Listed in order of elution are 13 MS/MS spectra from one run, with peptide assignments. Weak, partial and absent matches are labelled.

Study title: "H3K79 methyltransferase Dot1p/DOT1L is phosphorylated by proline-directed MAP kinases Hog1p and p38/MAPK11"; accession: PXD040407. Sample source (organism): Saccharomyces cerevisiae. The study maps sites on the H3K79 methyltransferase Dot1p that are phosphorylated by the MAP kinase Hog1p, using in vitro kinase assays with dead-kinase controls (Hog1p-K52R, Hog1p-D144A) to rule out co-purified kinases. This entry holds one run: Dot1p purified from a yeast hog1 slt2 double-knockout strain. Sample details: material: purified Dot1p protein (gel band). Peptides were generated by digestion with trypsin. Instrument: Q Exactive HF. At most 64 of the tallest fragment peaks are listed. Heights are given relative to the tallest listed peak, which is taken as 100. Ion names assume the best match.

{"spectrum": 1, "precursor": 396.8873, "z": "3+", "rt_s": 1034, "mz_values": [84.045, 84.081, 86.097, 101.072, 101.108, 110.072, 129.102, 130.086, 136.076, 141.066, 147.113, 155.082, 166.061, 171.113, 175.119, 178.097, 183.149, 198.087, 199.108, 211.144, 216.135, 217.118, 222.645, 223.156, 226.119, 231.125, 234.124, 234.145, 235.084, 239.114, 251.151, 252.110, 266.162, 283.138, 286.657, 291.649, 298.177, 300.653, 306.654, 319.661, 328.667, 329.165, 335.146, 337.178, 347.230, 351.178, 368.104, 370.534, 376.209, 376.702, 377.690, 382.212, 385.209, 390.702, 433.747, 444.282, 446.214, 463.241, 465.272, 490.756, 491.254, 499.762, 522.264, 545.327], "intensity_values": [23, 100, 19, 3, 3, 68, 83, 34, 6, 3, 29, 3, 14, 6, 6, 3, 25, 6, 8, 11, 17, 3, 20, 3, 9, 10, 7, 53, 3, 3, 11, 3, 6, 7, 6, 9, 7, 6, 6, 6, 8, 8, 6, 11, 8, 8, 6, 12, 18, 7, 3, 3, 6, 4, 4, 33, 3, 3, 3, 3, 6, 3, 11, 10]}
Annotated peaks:
ion	m/z
y1	147.113
y2	234.145
y3	347.230
y4	444.282
y4++	222.645
y5	545.327
y1-H2O	129.102
y1-NH3	130.086
y2-H2O	216.135
y2-NH3	217.118
y8-H2O++	465.272
a3	351.178
internal PIS	298.177
K-NH3 immonium	84.081
L/I immonium	86.097
K immonium	101.108
H immonium	110.072
Assignment: (+26)-TNHKHTPISK, 65%

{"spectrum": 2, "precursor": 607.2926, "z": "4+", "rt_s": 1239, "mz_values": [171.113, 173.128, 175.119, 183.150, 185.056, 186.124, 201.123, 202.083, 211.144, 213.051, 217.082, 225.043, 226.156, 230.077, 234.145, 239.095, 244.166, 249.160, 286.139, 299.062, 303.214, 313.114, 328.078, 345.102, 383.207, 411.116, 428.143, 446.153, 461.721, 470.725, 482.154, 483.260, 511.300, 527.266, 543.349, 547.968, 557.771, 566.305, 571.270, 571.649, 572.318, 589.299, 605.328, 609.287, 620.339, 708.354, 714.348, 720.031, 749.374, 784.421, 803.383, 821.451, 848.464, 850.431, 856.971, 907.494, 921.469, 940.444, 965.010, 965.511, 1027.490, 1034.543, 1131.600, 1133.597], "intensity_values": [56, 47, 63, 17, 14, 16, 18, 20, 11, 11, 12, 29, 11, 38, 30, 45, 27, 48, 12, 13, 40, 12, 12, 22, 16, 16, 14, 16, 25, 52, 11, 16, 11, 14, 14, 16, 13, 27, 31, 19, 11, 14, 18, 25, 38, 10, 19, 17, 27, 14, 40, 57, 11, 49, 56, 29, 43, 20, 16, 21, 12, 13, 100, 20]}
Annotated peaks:
ion	m/z
y1	175.119
y2	303.214
y5	620.339
y6	749.374
y7	850.431
y8	921.469
y9	1034.543
y10	1131.600
y10++	566.305
y20+++	714.348
b2	171.113
b3	286.139
y16-H3PO4++	821.451
y17-H3PO4++	856.971
y18-H3PO4++	907.494
y19-H3PO4++	965.010
internal DND	345.102
internal DNDT	446.153
y19-H3PO4++ isotope	965.511
Assignment: AVDNDTAGS(ph)AGKKPLATESTEKR, 95%
Monoisotopic mass: 2425.1486 Da; Error: -3.0 ppm; Bond coverage: 10 of 22; Residues whose order the peaks leave open: A1-V2, N4-K13, S19-E21

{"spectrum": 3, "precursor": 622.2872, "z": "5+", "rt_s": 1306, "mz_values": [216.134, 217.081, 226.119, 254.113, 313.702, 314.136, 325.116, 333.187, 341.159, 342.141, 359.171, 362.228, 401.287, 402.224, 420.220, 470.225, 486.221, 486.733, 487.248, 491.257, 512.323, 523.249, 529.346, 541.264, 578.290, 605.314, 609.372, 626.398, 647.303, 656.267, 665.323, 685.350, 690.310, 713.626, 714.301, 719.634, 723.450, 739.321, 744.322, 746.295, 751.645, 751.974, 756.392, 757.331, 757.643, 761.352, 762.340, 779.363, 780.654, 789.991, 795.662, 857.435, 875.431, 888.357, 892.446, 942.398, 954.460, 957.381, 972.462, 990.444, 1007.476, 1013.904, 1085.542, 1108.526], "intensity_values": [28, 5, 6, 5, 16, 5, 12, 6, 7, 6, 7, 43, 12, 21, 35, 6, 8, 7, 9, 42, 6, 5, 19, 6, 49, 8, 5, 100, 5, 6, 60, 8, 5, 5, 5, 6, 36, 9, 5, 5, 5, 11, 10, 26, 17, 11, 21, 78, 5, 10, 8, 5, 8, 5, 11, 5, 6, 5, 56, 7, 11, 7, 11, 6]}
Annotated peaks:
ion	m/z
y3	401.287
y4	529.346
y5	626.398
y5++	313.702
y6	723.450
y6++	362.228
b3	359.171
b6	690.310
b8	942.398
b18+++	719.634
b19+++	757.643
b20+++	795.662
y4-NH3	512.323
y5-NH3	609.372
b3-H2O	341.159
b3-NH3	342.141
Assignment: NPFHGHHN(deam)DHHHDRENSSNNPPQLIR, 35% or NPFHGHHNDHHHDREN(deam)SSNNPPQLIR, 20% or NPFHGHHNDHHHDRENSSNN(deam)PPQLIR, 20% or NPFHGHHNDHHHDRENSSN(deam)NPPQLIR, 10%

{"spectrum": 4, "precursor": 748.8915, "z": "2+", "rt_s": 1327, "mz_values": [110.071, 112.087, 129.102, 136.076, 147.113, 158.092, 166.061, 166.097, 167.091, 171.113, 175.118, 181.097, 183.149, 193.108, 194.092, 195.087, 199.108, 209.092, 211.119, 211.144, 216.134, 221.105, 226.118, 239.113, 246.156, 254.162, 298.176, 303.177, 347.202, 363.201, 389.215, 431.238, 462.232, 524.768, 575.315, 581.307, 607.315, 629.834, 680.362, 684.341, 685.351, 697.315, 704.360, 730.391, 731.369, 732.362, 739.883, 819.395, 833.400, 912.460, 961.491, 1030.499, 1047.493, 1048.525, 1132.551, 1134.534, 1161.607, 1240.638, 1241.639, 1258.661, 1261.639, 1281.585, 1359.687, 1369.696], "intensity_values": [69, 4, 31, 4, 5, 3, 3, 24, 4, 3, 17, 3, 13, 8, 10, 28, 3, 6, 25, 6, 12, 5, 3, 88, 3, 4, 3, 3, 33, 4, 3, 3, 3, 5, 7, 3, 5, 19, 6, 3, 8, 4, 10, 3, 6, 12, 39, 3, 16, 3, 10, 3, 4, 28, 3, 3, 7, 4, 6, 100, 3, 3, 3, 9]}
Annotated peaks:
ion	m/z
y1	175.118
y2	246.156
y3	347.202
y4	462.232
y5	575.315
y6	704.360
y7	833.400
y8	961.491
y9	1048.525
y9++	524.768
y10	1161.607
y10++	581.307
y11	1258.661
y11++	629.834
y12++	680.362
b2	239.113
y1-NH3	158.092
y11-H2O	1240.638
y11-NH3	1241.639
b2-H2O	221.105
b4-H2O	431.238
b10-H2O	1132.551
a2	211.119
precursor-H2O++	739.883
internal TP-CO	171.113
internal TP-H2O	181.097
internal PI-CO	183.149
internal TP	199.108
internal PI	211.144
internal SK	216.134
internal PIS	298.176
H immonium	110.071
R-NH3 immonium	112.087
Assignment: HTPISKQ(deam)EIDTAR, 99%
Monoisotopic mass: 1495.7631 Da; Error: +3.6 ppm; Bond coverage: 12 of 12; Residues whose order the peaks leave open: none

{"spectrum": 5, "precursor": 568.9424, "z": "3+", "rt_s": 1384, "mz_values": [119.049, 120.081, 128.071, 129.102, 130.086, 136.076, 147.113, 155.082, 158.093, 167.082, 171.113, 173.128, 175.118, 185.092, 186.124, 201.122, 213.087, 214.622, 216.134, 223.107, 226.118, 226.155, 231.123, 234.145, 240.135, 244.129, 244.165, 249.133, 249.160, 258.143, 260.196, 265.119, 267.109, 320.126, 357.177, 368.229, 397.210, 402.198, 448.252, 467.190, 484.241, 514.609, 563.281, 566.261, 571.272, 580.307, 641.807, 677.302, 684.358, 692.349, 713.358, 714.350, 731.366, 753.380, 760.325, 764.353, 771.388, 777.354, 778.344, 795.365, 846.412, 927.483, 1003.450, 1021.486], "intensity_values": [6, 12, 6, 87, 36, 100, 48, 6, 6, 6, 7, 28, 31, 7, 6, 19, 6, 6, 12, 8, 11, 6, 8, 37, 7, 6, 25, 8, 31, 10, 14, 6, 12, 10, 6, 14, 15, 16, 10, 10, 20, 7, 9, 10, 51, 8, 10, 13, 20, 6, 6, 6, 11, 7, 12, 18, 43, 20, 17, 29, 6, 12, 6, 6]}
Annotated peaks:
ion	m/z
y1	147.113
y2	234.145
y3	397.210
y8	927.483
b2	186.124
b4	402.198
b6	677.302
b7	778.344
y1-H2O	129.102
y1-NH3	130.086
y2-H2O	216.134
b7-H2O	760.325
Y immonium	136.076
Assignment: KGTDM(ox)QTKSLSN(deam)YSK, 90%
Monoisotopic mass: 1703.8036 Da; Error: +1.0 ppm; Bond coverage: 7 of 14; Residues whose order the peaks leave open: K1-G2, T3-D4, M5-Q6, K8-N12

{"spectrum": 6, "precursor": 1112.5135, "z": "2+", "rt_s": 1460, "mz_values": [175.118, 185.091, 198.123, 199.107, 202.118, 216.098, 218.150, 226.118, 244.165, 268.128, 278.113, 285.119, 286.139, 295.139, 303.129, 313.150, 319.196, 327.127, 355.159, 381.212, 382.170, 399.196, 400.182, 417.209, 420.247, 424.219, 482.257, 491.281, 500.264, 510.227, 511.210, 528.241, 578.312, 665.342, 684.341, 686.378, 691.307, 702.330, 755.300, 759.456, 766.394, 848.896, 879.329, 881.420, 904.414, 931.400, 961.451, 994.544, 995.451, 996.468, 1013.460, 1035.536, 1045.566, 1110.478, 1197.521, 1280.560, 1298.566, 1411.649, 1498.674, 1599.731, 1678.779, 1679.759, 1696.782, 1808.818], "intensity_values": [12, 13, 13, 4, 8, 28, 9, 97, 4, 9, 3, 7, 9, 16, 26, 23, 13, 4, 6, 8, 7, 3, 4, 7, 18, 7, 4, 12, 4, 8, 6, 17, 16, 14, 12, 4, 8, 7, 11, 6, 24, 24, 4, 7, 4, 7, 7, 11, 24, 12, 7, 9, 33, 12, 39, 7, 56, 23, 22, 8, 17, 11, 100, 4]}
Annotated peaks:
ion	m/z
y2	218.150
y3	319.196
y4	420.247
y5	491.281
y6	578.312
y7	665.342
y8	766.394
y9	881.420
y12	1197.521
y13	1298.566
y14	1411.649
y15	1498.674
y16	1599.731
y17	1696.782
y17++	848.896
y19++	961.451
b2	216.098
b3	303.129
b4	400.182
b5	528.241
y13-H2O	1280.560
y17-H2O	1678.779
y17-NH3	1679.759
y18-NH3++	904.414
b3-H2O	285.119
b4-H2O	382.170
b5-H2O	510.227
b5-NH3	511.210
internal SP	185.091
internal PQ-CO	198.123
internal PT	199.107
internal PQ	226.118
internal PTS-H2O	268.128
internal PTS	286.139
internal SPQ-H2O	295.139
internal SPQ	313.150
internal PQPT	424.219
Assignment: TNSPQPTSLTSDNDTSSATTAK, 75%

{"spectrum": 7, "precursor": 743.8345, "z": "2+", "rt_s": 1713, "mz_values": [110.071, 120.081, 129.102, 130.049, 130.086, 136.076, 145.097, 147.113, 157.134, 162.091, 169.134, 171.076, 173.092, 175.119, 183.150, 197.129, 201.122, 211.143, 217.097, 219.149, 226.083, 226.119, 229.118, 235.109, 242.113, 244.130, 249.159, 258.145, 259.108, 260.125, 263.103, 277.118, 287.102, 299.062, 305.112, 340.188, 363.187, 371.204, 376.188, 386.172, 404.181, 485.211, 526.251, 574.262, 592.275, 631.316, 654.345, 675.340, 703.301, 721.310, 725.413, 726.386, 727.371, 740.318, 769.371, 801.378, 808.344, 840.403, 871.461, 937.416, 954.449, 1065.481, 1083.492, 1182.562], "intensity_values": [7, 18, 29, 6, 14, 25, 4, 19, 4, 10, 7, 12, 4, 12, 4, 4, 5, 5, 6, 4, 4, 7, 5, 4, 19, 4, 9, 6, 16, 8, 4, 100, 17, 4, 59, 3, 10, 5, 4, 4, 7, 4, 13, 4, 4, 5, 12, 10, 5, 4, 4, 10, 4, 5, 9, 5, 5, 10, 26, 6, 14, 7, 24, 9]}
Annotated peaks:
ion	m/z
y1	147.113
y3	363.187
y4	526.251
y5	654.345
y6	769.371
y7	840.403
y8	954.449
y9	1083.492
y10	1182.562
b2	305.112
b3	404.181
y1-H2O	129.102
y1-NH3	130.086
y2-H2O	258.145
y8-NH3	937.416
y9-H2O	1065.481
b2-H2O	287.102
b3-H2O	386.172
a1	130.049
a2	277.118
a3	376.188
internal VE-CO	201.122
internal VE	229.118
internal DK	244.130
F immonium	120.081
Y immonium	136.076
Assignment: (ac)-DFVENADKYSEK, 80%

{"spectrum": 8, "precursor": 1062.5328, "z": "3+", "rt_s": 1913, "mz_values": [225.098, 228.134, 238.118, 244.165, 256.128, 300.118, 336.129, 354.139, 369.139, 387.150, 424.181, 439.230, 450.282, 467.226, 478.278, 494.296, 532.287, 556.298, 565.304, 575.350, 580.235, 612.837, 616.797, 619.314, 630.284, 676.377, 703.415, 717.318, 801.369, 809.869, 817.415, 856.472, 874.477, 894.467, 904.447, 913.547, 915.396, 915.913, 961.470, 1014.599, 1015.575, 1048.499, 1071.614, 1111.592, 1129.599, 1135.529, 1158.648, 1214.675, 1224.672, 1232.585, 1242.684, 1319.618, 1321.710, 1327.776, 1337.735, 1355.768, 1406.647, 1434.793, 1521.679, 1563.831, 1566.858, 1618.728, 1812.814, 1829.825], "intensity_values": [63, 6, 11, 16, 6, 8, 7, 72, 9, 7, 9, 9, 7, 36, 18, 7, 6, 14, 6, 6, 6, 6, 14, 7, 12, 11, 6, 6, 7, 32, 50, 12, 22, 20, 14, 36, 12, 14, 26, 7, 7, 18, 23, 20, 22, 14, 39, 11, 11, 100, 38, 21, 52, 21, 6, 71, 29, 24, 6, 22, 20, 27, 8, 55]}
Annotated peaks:
ion	m/z
y5	532.287
y6	619.314
y8	817.415
y9	904.447
y10	961.470
y11	1048.499
y12	1135.529
y13	1232.585
y13++	616.797
y14	1319.618
y15	1406.647
y16	1521.679
y17	1618.728
y17++	809.869
y19	1829.825
b2	228.134
b4	478.278
b6	676.377
b8	874.477
b11	1129.599
b11++	565.304
b12	1242.684
b13	1355.768
b15	1566.858
b8-H2O	856.472
b11-H2O	1111.592
b11-H2O++	556.298
b12-H2O	1224.672
b12-H2O++	612.837
a4	450.282
a13	1327.776
internal TPG-H2O	238.118
internal TPG	256.128
internal PDS	300.118
internal PDSS	387.150
internal PNPD	424.181
Assignment: LNLHPTPTPGTIIPNPDSSPSSGSPTSSAAQR at M+1, 99%
Monoisotopic mass: 3183.5796 Da; Bond coverage: 19 of 31; Residues whose order the peaks leave open: L1-N2, L3-H4, P5-T6, P7-T8, P9-T11, P14-N15, P25-T26, S28-R32

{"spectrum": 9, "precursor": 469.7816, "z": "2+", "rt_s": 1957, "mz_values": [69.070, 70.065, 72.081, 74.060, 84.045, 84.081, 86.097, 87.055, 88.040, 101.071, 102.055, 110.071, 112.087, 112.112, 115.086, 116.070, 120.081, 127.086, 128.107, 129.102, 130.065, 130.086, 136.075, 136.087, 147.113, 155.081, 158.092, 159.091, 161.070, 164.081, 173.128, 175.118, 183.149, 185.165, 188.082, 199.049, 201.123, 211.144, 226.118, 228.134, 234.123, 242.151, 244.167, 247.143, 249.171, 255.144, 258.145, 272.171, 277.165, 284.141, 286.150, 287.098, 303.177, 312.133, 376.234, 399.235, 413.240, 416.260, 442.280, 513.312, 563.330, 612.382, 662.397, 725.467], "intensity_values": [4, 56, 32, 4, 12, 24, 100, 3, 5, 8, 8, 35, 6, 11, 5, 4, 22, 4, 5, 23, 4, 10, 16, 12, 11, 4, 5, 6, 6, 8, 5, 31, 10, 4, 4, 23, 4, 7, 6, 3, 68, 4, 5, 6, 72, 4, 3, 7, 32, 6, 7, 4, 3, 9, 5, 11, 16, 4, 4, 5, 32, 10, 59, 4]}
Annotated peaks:
ion	m/z
y1	175.118
y2	303.177
y3	416.260
y4	563.330
y5	662.397
b2	277.165
b3	376.234
y1-NH3	158.092
y2-NH3	286.150
y3-NH3	399.235
a1	112.112
a2	249.171
internal LQ	242.151
internal VF	247.143
V immonium	72.081
Q-NH3 immonium	84.045
L/I immonium	86.097
Q immonium	101.071
H immonium	110.071
R-NH3 immonium	112.087
F immonium	120.081
Assignment: (+26)-LHVFLQR, 55%

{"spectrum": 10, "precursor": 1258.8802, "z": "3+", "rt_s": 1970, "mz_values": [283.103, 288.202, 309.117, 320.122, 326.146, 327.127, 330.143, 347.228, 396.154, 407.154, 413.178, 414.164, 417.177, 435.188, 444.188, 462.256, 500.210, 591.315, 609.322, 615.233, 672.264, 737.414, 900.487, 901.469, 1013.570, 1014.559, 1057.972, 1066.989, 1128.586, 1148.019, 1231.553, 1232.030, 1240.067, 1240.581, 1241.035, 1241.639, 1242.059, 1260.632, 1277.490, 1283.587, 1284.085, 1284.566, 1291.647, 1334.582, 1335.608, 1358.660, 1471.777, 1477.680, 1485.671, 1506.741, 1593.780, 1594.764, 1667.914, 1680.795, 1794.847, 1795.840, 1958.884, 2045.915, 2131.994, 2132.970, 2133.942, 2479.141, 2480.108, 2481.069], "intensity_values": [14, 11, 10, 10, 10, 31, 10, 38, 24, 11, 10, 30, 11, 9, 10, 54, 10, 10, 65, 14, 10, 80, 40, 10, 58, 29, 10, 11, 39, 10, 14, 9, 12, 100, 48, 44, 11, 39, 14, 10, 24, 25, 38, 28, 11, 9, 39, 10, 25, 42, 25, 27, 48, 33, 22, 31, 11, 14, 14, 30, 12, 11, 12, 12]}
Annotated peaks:
ion	m/z
y3	347.228
y4	462.256
y5	609.322
y6	737.414
y7	900.487
y8	1013.570
y9	1128.586
y10	1291.647
y12	1506.741
y13	1593.780
y14	1680.795
y15	1795.840
y16	1958.884
y17	2045.915
y18	2132.970
y18++	1066.989
y21	2480.108
y21++	1240.581
y22++	1284.085
y23++	1334.582
y27++	1485.671
y5-H2O	591.315
y18-H2O++	1057.972
y21-H2O++	1231.553
y21-NH3++	1232.030
b3-H2O	326.146
b3-NH3	327.127
b4-H2O	413.178
b4-NH3	414.164
b5-H2O	500.210
b6-NH3	615.233
b7-NH3	672.264
internal QYD	407.154
internal SPSY	435.188
Assignment: QTNSSNGNGSSATSPSYSSYN(deam)SSSQYDLYKFDVTK at M+2, 55% or QTNSSNGN(deam)GSSATSPSYSSYNSSSQYDLYKFDVTK at M+2, 20% or QTNSSN(deam)GNGSSATSPSYSSYNSSSQYDLYKFDVTK at M+2, 10%

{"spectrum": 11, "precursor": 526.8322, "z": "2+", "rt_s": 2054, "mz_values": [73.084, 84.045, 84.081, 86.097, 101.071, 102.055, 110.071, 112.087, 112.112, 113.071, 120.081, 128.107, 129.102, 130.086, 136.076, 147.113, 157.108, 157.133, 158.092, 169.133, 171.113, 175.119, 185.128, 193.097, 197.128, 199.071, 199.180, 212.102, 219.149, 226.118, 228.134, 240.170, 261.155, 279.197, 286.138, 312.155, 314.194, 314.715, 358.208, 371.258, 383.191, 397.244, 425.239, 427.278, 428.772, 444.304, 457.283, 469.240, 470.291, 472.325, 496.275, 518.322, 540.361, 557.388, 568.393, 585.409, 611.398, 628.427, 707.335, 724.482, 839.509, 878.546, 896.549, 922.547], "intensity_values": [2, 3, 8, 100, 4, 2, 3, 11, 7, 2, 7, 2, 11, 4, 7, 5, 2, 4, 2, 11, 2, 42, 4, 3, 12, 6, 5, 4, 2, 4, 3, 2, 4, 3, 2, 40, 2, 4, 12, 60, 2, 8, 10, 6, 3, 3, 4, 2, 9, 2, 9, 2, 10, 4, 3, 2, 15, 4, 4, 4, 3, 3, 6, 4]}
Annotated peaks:
ion	m/z
y1	175.119
y3	444.304
y4	557.388
y4++	279.197
y5	628.427
y5++	314.715
y6++	371.258
y7++	428.772
y8++	457.283
b2	197.128
b3	312.155
b4	425.239
b5	496.275
b8	878.546
y1-H2O	157.108
y1-NH3	158.092
y2-NH3	314.194
y3-NH3	427.278
y4-NH3	540.361
y5-NH3	611.398
y6-NH3	724.482
y7-NH3	839.509
a1	112.112
a2	169.133
a4	397.244
precursor-NH3++	518.322
internal LA-CO	157.133
internal LA	185.128
internal GDL	286.138
L/I immonium	86.097
R-NH3 immonium	112.087
Assignment: (+26)-LGDLALLRR, 80%

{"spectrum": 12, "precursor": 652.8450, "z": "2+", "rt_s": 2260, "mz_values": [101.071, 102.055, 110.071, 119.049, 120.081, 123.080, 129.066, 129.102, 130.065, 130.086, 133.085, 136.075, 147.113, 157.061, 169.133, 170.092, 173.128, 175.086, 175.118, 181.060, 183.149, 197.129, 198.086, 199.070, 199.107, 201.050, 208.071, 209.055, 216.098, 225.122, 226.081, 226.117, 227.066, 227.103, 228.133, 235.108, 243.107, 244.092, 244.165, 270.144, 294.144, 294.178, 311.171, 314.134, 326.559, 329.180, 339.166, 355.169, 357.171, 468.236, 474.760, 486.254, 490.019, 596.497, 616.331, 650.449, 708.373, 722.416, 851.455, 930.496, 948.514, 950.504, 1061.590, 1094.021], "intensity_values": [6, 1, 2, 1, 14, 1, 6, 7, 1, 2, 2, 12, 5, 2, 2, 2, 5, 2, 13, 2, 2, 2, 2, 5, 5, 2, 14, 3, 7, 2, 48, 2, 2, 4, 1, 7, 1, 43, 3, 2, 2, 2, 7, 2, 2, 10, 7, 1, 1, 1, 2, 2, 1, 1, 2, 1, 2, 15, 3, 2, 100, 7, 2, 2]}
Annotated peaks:
ion	m/z
y1	175.118
y6	722.416
y7	851.455
y8	948.514
y8++	474.760
y9	1061.590
b1	157.061
b2	244.092
b3	357.171
y8-H2O	930.496
b2-H2O	226.081
b2-NH3	227.066
b3-H2O	339.166
a1	129.066
a2	216.098
a3	329.180
internal PE-CO	199.107
internal PE	227.103
internal PES	314.134
E immonium	102.055
F immonium	120.081
Assignment: (ac)-NSIPESSILFR, 90%
Monoisotopic mass: 1303.6772 Da; Error: -1.4 ppm; Bond coverage: 6 of 10; Residues whose order the peaks leave open: S6-F10

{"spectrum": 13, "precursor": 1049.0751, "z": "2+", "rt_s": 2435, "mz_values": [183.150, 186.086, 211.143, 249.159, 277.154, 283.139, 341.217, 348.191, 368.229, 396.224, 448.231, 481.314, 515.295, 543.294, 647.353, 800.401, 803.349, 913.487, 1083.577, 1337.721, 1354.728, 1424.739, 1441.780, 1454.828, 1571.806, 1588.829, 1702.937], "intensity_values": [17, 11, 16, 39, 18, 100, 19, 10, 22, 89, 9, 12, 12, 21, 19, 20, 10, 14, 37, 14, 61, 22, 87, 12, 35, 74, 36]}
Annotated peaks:
ion	m/z
y7	800.401
y8	913.487
y10	1083.577
y13	1354.728
y14	1441.780
y15	1588.829
b2	211.143
b4	396.224
y2-H2O	186.086
y13-NH3	1337.721
y14-NH3	1424.739
y15-NH3	1571.806
a2	183.150
a4	368.229
internal PGQ	283.139
internal LFS	348.191
internal PGQLF	543.294
Assignment: IPGQLFSGTLGLLRPSQQAN, 90%
Monoisotopic mass: 2096.1378 Da; Error: -1.0 ppm; Bond coverage: 8 of 19; Residues whose order the peaks leave open: I1-P2, G3-Q4, G8-L10, G11-L12, R14-N20